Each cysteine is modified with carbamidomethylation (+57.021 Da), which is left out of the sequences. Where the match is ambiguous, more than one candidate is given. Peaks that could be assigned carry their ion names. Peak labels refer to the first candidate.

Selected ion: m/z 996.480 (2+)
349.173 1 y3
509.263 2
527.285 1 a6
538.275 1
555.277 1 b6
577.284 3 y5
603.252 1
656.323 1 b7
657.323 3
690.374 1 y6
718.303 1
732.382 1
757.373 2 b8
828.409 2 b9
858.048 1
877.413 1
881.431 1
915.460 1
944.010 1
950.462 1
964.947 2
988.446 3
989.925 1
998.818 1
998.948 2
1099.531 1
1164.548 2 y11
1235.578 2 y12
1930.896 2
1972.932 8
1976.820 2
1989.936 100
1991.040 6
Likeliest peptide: GPATDITTASQGDSLDLDSK, probability 0.90
Mods: none; Molecular formula: C81H134N22O36; Bond coverage: 7 of 19; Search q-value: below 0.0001; Source protein: Dynamin-binding protein (Dnmbp, Q6TXD4); Residues: 531-550; Protein's organism: Mus musculus; Precursor neutral mass: 1990.945 Da; Order not fixed by the main ion series: G1-I6, S10-S14, D16-L17, D18-K20

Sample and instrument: Sample origin: Mus musculus. Conditions of this sample: material: bone marrow myeloma cells; treatment: immunoprecipitation with anti-YBX1 antibody; extract: YBX1 immunoprecipitate, in-gel trypsin digest. Digestion enzyme: trypsin. Recorded with CID fragmentation (instrument: Q Exactive HF).